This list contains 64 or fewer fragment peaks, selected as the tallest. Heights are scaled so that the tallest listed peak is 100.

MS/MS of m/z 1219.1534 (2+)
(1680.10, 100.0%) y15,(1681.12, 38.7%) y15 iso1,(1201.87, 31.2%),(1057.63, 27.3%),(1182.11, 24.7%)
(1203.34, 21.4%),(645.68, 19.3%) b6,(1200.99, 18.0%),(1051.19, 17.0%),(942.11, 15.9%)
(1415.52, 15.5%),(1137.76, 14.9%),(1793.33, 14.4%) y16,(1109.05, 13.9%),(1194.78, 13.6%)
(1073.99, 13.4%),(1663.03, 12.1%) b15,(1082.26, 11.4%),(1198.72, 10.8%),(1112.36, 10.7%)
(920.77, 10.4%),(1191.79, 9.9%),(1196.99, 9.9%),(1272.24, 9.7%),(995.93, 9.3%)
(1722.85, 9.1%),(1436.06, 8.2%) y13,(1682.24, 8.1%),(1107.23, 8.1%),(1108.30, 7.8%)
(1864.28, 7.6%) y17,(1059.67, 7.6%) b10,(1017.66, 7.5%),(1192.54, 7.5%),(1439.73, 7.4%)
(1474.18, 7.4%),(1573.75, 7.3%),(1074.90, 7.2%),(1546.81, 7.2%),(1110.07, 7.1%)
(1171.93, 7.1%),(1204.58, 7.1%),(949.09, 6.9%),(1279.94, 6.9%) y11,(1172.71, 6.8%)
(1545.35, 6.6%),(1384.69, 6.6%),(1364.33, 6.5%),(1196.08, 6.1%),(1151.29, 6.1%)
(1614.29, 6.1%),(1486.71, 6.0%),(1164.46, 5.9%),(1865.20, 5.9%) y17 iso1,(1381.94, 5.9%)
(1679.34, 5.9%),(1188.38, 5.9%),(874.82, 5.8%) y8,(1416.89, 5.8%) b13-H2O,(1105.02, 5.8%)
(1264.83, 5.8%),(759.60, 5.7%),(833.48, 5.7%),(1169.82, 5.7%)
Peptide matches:
1. LPTYVALPFGVFEEVLSNSINK, fairly high
PTMs: none | Formula: C115H177N25O33 | Precursor error: -0.7 ppm | Share of listed intensity explained: 31% | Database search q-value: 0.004 | Source protein: Uncharacterized protein (SELMODRAFT_233951, D8SG17) | Protein positions: 1023-1044 | Taxon: Selaginella moellendorffii | Neutral mass: 2436.292 Da | Order not shown by the fragments: L1-V5, P8-F9, F12-E14, L16-K22

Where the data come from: The sample under study is from Selaginella moellendorffii. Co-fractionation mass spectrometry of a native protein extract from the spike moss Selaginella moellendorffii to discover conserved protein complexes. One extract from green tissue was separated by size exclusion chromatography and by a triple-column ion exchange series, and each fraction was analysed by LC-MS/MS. Conditions of this sample: run type: fraction series; material: green tissue; extract: native protein extract, size exclusion chromatography; fraction: SEC fraction 06. The enzyme used for digestion was trypsin. Recorded on Orbitrap Fusion Lumos. Expect fragment mass errors of up to 0.5 m/z.